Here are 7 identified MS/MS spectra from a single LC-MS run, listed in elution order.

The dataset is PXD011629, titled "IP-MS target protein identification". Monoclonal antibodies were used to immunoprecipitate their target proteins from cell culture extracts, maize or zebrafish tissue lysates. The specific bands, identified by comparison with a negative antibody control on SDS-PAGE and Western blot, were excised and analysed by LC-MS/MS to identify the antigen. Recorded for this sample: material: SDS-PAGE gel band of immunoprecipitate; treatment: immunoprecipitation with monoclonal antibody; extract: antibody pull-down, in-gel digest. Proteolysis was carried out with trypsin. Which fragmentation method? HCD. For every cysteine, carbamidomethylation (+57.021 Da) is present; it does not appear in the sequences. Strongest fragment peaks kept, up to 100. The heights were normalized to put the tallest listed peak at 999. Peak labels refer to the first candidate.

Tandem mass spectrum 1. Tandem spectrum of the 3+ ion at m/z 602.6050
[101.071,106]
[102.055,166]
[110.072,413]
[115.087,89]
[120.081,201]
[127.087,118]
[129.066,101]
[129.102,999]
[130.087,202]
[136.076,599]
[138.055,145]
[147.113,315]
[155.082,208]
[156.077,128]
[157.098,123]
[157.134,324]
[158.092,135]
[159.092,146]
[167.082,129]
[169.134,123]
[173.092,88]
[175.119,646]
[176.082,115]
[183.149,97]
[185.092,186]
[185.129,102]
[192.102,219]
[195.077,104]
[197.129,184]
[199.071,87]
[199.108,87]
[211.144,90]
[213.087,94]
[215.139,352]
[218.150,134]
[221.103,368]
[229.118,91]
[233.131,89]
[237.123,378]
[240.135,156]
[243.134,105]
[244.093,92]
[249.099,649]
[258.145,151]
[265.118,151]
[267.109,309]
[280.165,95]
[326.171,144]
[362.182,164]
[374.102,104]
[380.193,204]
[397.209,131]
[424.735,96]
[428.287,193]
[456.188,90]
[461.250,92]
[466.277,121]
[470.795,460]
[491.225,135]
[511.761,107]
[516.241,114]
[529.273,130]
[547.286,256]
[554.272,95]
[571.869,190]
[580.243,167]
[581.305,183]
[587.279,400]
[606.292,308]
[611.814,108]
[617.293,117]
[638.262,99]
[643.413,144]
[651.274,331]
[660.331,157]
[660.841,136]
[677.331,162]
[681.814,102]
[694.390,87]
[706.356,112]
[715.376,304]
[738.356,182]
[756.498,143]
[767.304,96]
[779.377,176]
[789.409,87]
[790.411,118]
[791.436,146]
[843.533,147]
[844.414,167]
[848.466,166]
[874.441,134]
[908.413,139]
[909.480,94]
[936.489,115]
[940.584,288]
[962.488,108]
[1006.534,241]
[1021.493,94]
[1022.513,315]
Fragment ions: 102.055 is a1, 110.072 is Imm-H, 158.092 is y1-NH3, 175.119 is y1, 249.099 is b2-H2O, 267.109 is b2, 362.182 is b3-H2O, 380.193 is b3, 491.225 is b4-H2O, 516.241 is y4-CH4SO, 580.243 is y4, 587.279 is y5-CH4SO, 638.262 is b5-H2O, 651.274 is y5, 715.376 is y6-CH4SO, 767.304 is b6-H2O, 779.377 is y6, 844.414 is y7-CH4SO, 908.413 is y7, 1021.493 is y8
Ranked matches:
1) EHLEM(ox)ELEKAEM(ox)ER (confident, 99%)
Calculated monoisotopic mass: 1804.7972 Da
From protein: Kinectin (KTN1, Q86UP2)
Taxon: Homo sapiens
Stretches of unproven order: E1-H2, E4-E6, E11-E13

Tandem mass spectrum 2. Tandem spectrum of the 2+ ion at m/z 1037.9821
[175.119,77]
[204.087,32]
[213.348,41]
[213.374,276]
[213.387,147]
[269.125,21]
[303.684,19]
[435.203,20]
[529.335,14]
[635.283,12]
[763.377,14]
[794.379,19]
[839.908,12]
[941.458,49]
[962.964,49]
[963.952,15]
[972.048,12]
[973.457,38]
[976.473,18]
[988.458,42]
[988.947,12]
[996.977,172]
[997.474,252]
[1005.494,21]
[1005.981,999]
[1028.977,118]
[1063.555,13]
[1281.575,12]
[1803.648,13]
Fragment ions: 175.119 is y1, 269.125 is b2-NH3, 435.203 is y3, 635.283 is y5, 763.377 is y6, 794.379 is b6, 941.458 is y15-CH4SO 2+, 973.457 is y15 2+, 1005.494 is y8, 1005.981 is prec-CH4SO 2+, 1028.977 is prec-H2O 2+, 1281.575 is y10
Ranked matches:
1) EREHLEM(ox)ELEKAEMER (fairly confident, 90%)
Calculated monoisotopic mass: 2073.9459 Da
From protein: Kinectin (KTN1, Q86UP2)
Taxon: Homo sapiens
Stretches of unproven order: R2-E6, M7-E8, L9-E10, A12-E13, M14-E15

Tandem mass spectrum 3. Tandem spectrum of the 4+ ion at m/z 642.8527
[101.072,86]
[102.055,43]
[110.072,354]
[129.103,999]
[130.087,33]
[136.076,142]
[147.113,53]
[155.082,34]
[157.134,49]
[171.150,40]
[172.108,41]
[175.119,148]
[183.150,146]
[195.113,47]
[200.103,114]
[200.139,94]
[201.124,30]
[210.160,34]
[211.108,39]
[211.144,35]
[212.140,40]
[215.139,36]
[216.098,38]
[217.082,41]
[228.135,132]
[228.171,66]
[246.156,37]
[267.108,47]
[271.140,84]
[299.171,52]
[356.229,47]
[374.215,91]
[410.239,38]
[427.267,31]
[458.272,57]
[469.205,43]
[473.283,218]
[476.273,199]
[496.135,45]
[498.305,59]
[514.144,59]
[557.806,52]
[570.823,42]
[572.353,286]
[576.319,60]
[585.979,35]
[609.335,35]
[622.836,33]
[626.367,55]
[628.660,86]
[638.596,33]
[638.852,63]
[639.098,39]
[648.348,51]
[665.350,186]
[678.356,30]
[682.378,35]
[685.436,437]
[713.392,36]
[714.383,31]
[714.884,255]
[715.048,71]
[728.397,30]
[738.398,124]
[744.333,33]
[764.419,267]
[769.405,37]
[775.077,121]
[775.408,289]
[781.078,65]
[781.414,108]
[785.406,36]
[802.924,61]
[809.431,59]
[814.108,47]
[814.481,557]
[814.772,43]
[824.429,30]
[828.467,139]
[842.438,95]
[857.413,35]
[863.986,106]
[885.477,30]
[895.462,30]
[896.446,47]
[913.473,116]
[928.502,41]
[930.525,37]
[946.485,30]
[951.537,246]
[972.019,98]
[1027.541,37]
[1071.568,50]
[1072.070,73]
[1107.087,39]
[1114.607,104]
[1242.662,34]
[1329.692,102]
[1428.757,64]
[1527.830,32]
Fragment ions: 101.072 is Imm-Q, 102.055 is Imm-E, 110.072 is Imm-H, 136.076 is Imm-Y, 172.108 is internal QA-CO, 175.119 is y1, 200.103 is internal QA, 200.139 is internal AK, 210.160 is b2-H2O, 211.144 is b2-NH3, 216.098 is internal QS, 217.082 is internal SE, 228.135 is internal VQ, 228.171 is b2, 246.156 is y2, 267.108 is internal HE, 271.140 is internal QAA, 299.171 is internal VQA, 356.229 is b3, 374.215 is y3, 410.239 is b4-NH3, 427.267 is b4, 473.283 is y4, 476.273 is y8 2+, 498.305 is b5, 557.806 is y9 2+, 570.823 is b11 2+, 572.353 is y5, 609.335 is b6-NH3, 626.367 is b6, 628.660 is b17 3+, 638.596 is prec-NH3 4+, 638.852 is prec-NH3 4+ isotope, 639.098 is prec-NH3 4+ 2nd isotope, 648.348 is y17 3+, 665.350 is y11 2+, 685.436 is y6, 713.392 is b7, 714.884 is y12 2+, 738.398 is y20 3+, 764.419 is y13 2+, 781.078 is y21 3+, 781.414 is y21 3+ isotope, 809.431 is b15 2+, 814.108 is y22 3+, 814.481 is y7, 824.429 is b8-H2O, 828.467 is y14 2+, 842.438 is b8, 863.986 is y15 2+, 885.477 is a9, 895.462 is b9-H2O, 896.446 is b9-NH3, 913.473 is b9, 928.502 is y16 2+, 951.537 is y8, 972.019 is y17 2+, 1027.541 is y18-NH3 2+, 1071.568 is y19 2+, 1072.070 is y19 2+ isotope, 1107.087 is y20 2+, 1114.607 is y9, 1242.662 is y10, 1329.692 is y11, 1428.757 is y12, 1527.830 is y13
Ranked matches:
1) KVQAAQSEAKVVSQYHELVVQAR (confident, 99%)
Calculated monoisotopic mass: 2567.3820 Da
From protein: MICOS complex subunit MIC60 (IMMT, Q16891)
Taxon: Homo sapiens
Stretches of unproven order: none

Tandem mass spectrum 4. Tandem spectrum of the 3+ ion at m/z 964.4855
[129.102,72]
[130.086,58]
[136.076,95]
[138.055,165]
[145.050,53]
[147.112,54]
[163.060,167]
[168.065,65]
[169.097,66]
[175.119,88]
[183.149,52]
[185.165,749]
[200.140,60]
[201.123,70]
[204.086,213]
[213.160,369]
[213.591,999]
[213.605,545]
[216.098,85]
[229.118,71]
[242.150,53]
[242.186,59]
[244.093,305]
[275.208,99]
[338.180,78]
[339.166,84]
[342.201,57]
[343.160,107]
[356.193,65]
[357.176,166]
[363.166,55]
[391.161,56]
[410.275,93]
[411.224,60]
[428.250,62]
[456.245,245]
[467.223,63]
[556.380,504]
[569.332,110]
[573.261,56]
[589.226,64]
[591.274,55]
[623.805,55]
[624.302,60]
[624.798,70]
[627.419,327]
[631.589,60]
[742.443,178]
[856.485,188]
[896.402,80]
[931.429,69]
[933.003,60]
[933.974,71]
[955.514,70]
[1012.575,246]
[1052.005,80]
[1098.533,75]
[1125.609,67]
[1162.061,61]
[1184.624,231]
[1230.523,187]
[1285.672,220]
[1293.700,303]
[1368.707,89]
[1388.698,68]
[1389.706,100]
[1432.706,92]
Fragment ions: 129.102 is y1-H2O, 130.086 is y1-NH3, 147.112 is y1, 169.097 is internal AP, 185.165 is a2, 201.123 is internal VE-CO, 213.160 is b2, 216.098 is internal QS, 229.118 is internal VE, 242.150 is internal LQ, 242.186 is internal LK, 244.093 is internal EN, 275.208 is y2, 339.166 is internal ENL-H2O, 342.201 is b3, 343.160 is internal VEN, 356.193 is internal NLQ, 357.176 is internal ENL, 363.166 is internal QSF, 391.161 is internal FNE, 410.275 is internal PALK, 428.250 is a4, 456.245 is b4, 556.380 is y5, 569.332 is b5, 627.419 is y6, 742.443 is y7, 856.485 is y8, 1012.575 is y10, 1162.061 is y22 2+, 1184.624 is y12, 1285.672 is y13, 1368.707 is y14-CH4SO, 1388.698 is b12, 1389.706 is b12 isotope, 1432.706 is y14
Ranked matches:
1) IVENLQSFNEITAM(ox)TGDGVNDAPALKK (confident, 99%)
Calculated monoisotopic mass: 2890.4382 Da
From protein: Sarcoplasmic/endoplasmic reticulum calcium ATPase 3 (ATP2A3, Q93084)
Taxon: Homo sapiens
Stretches of unproven order: I1-V2, Q6-T12, G16-D17, G18-V19, P23-L25

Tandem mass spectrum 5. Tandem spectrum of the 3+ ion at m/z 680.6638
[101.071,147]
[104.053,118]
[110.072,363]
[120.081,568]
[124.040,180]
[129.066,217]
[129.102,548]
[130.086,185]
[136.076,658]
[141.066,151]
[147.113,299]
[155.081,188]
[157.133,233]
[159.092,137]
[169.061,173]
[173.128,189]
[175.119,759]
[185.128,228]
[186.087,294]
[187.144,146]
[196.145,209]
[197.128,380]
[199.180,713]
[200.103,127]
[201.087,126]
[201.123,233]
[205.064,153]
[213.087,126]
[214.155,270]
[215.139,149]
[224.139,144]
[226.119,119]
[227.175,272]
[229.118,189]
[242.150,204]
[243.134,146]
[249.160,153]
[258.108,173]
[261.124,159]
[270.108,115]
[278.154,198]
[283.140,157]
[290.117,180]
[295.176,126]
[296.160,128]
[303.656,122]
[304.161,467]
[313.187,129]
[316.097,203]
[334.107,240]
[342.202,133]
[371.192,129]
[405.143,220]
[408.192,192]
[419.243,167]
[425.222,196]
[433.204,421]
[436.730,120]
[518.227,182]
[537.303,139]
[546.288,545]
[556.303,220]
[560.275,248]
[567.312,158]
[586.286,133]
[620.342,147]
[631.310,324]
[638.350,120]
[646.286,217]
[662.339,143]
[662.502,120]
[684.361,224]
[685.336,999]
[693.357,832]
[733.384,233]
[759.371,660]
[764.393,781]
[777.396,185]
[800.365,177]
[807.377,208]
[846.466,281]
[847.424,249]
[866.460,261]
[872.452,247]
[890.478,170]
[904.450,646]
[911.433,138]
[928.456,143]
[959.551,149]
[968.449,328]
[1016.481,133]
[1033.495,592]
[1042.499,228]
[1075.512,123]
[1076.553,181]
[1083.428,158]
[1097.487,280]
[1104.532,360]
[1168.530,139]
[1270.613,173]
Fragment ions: 101.071 is Imm-Q, 104.053 is Imm-M, 120.081 is Imm-F, 175.119 is y1, 199.180 is a2, 227.175 is b2, 258.108 is internal AEG, 290.117 is internal M(ox)AA, 304.161 is y2, 313.187 is internal AQI, 334.107 is internal DM(ox)A, 342.202 is b3, 371.192 is internal IAEG, 405.143 is internal DM(ox)AA, 433.204 is y3, 546.288 is y4, 560.275 is b5, 567.312 is b6-CH4SO, 631.310 is b6, 693.357 is y5, 759.371 is b7, 764.393 is y6, 872.452 is b8, 904.450 is y8-CH4SO, 911.433 is y7, 968.449 is y8, 1033.495 is y9-CH4SO, 1097.487 is y9, 1104.532 is y10-CH4SO, 1168.530 is y10
Ranked matches:
1) LLDM(ox)AAQIAEGM(ox)AFIEER (confident, 99%)
Calculated monoisotopic mass: 2038.9704 Da
From protein: Tyrosine-protein kinase Lck (LCK, P06239)
Taxon: Homo sapiens
Stretches of unproven order: M4-A5

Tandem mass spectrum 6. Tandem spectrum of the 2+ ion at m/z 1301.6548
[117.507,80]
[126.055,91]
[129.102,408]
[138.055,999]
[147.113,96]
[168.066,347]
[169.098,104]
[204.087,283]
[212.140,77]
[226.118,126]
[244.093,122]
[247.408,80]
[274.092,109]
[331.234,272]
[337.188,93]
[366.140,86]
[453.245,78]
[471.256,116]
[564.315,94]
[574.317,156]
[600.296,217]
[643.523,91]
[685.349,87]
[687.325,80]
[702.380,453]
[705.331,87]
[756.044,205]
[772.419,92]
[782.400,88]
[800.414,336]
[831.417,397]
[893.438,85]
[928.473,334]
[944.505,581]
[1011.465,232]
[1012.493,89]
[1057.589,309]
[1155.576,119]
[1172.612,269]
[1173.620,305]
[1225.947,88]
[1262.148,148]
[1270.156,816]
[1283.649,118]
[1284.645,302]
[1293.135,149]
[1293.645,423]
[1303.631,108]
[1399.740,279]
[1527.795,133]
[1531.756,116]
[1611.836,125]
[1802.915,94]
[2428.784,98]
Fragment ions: 129.102 is y1-H2O, 147.113 is y1, 244.093 is internal QD, 331.234 is y3, 453.245 is b4-H2O, 471.256 is b4, 574.317 is y5, 600.296 is b5, 685.349 is y6-NH3, 687.325 is b6, 702.380 is y6, 772.419 is a7, 782.400 is b7-H2O, 800.414 is b7, 831.417 is y7, 893.438 is y15-NH3 2+, 928.473 is b8, 944.505 is y8, 1057.589 is y9, 1155.576 is y10-NH3, 1172.612 is y10, 1173.620 is y10 isotope, 1283.649 is y11-NH3, 1293.135 is prec-NH3 2+, 1293.645 is prec-NH3 2+ isotope, 1399.740 is y12, 1527.795 is y13, 1802.915 is y15
Ranked matches:
1) VNKEESLQM(ox)QVQDILEQNEALK (confident, 99%)
Calculated monoisotopic mass: 2601.2956 Da
From protein: Kinectin (KTN1, Q86UP2)
Taxon: Homo sapiens
Stretches of unproven order: V1-E4, V11-Q12, N18-E19, A20-L21

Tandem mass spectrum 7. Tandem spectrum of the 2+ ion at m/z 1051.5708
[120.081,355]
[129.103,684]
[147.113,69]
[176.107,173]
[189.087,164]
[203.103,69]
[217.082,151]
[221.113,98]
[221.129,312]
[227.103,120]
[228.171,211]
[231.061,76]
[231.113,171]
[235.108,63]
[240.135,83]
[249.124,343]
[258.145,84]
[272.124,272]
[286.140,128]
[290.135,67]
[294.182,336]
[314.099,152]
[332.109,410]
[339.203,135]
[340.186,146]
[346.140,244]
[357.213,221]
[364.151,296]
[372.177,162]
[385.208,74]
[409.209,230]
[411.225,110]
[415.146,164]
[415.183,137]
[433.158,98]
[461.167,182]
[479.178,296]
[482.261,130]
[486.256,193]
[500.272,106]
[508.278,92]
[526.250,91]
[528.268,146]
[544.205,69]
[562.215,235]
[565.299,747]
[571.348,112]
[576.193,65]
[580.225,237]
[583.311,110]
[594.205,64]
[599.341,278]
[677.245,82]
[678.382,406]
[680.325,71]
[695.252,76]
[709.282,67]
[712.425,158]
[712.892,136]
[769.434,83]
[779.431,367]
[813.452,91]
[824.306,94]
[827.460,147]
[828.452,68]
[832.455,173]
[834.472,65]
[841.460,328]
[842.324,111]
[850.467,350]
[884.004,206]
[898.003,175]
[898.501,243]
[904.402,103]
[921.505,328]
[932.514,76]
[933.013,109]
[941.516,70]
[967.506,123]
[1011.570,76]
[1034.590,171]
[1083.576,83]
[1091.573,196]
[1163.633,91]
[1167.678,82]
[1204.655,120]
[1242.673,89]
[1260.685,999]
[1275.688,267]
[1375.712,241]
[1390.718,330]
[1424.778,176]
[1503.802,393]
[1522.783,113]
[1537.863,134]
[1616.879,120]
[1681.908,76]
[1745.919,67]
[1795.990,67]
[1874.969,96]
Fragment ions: 203.103 is y2-H2O, 221.113 is y2, 228.171 is b2, 240.135 is internal LSG-H2O, 258.145 is internal LSG, 290.135 is y3-H2O, 339.203 is b3-H2O, 340.186 is b3-NH3, 357.213 is b3, 372.177 is internal EEI, 486.256 is b4, 500.272 is internal KEEI, 571.348 is a5, 599.341 is b5, 712.425 is b6, 712.892 is b12 2+, 769.434 is b13 2+, 827.460 is b7, 832.455 is b15-H2O 2+, 841.460 is b15 2+, 898.003 is b16 2+, 898.501 is b16 2+ isotope, 932.514 is b17-H2O 2+, 933.013 is b17-NH3 2+, 941.516 is b17 2+, 1011.570 is b9, 1091.573 is y10, 1167.678 is b10, 1204.655 is y11, 1275.688 is y12, 1390.718 is y13, 1424.778 is b12, 1503.802 is y14, 1537.863 is b13, 1616.879 is y15, 1681.908 is b15, 1745.919 is y16, 1874.969 is y17
Ranked matches:
1) VKEEIIDAIRQELSGISTT (confident, 99%)
Calculated monoisotopic mass: 2101.1267 Da
From protein: Ena/VASP-like protein (EVL, Q9UI08)
Taxon: Homo sapiens
Stretches of unproven order: V1-K2, Q11-E12, S14-G15
Another precursor seems to contribute: FTDDTFDPELAATIGVDFK, charge 2, m/z 1051.50; its peaks: 147.113 is y1, 249.124 is b2, 294.182 is y2, 364.151 is b3, 409.209 is y3, 479.178 is b4, 508.278 is y4, 565.299 is y5, 580.225 is b5, 678.382 is y6, 779.431 is y7, 842.324 is b7, 850.467 is y8, 921.505 is y9, 1034.590 is y10, 1163.633 is y11, 1260.685 is y12, 1375.712 is y13, 1522.783 is y14